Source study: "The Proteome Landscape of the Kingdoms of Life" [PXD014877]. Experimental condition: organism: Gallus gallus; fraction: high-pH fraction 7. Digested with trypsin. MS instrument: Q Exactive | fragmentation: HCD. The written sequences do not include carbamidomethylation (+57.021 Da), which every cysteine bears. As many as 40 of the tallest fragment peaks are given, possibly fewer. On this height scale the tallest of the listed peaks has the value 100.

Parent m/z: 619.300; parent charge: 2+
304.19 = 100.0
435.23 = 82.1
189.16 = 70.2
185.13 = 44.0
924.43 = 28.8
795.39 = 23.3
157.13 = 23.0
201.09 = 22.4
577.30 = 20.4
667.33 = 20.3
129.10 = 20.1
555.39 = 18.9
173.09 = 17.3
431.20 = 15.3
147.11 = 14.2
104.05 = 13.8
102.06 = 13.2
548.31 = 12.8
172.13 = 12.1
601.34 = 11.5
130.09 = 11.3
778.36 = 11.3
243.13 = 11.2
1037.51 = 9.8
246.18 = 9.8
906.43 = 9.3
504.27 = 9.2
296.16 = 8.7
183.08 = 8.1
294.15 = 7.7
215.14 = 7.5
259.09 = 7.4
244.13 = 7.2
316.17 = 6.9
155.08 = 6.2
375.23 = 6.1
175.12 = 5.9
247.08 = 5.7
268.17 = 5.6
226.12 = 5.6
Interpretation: EALEQYEEVK
Match probability: 99%
Competing matches: none
Elemental formula: C54H84N12O21; Theoretical neutral mass: 1236.5874 Da; Intensity explained: 33%; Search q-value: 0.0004; From protein: Switch-associated protein 70 (SWAP70, Q5F4B2); Residues: 512-521; Protein's organism: Gallus gallus; Measured neutral mass: 1236.585 Da; Order not fixed by the main ion series: E1-A2
Labelled peaks:
147.11 → y1
246.18 → y2
375.23 → y3
504.27 → y4
667.33 → y5
795.39 → y6
924.43 → y7
1037.51 → y8
201.09 → b2
129.10 → y1-H2O
130.09 → y1-NH3
778.36 → y6-NH3
906.43 → y7-H2O
183.08 → b2-H2O
296.16 → b3-H2O
102.06 → a1
173.09 → a2